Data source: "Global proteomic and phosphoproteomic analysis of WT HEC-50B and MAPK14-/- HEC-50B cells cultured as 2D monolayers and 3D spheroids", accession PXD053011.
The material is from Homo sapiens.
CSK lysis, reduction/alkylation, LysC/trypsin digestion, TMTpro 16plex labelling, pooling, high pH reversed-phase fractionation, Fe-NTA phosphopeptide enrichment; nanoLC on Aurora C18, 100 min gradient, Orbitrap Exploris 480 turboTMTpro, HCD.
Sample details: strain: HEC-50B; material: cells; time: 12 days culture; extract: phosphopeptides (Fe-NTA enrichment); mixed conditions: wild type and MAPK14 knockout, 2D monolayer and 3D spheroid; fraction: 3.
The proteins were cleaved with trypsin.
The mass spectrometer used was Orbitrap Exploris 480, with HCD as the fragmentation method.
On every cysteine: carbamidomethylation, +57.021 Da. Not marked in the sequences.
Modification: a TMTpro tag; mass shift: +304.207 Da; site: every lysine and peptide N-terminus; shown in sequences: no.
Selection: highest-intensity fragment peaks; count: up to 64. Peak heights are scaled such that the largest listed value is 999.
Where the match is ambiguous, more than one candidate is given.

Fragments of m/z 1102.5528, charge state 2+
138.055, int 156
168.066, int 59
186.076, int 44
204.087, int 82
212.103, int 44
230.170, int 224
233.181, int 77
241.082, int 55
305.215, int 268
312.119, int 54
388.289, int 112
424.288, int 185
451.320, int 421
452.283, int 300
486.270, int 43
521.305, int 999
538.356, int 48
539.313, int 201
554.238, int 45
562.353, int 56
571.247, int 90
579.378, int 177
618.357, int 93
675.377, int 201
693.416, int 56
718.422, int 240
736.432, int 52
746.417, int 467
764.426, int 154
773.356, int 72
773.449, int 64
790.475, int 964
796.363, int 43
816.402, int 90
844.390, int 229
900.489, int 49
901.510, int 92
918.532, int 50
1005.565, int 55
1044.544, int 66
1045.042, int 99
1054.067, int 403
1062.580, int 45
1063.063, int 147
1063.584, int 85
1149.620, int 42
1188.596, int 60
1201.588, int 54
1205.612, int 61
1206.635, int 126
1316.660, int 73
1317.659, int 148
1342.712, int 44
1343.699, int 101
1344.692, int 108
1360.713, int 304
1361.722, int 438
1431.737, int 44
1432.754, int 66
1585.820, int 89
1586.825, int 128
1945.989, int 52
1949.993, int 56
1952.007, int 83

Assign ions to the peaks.
y(1) +K at 451.320; y(2) +Q at 579.378; y(3) +N at 693.416; y(4) +P at 790.475; y(5) +Q at 918.532; y(6) +S at 1005.565; y(7) +G at 1062.580; y(8) +S at 1149.620; y(9) +G at 1206.635; y(11) +PG at 1360.713; y(12) +A at 1431.737; y(14) +PG at 1585.820; b(1) +F at 452.283; b(4) +S(ph)PG at 773.356; b(5) +A at 844.390; y(2)-NH3 at 562.353; y(4)-NH3 at 773.449; y(5)-NH3 at 901.510; y(11)-H2O at 1342.712; y(11)-NH3 at 1343.699; b(2)-H3PO4 at 521.305; b(3)-H3PO4 at 618.357; b(4)-H3PO4 at 675.377; b(5)-H3PO4 at 746.417; b(7)-H3PO4 at 900.489; b(9)-H3PO4 at 1044.544; b(11)-H3PO4 at 1188.596; b(12)-H3PO4 at 1316.660; a(1) at 424.288; a(5) at 816.402; internal PN at 212.103; intact tag at 305.215; y(11)-NH3 M+1 at 1344.692; y(11) M+1 at 1361.722; y(14) M+1 at 1586.825

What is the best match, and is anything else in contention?
FS(ph)PGAPGGSGSQPNQK
Chance of being right: 0.99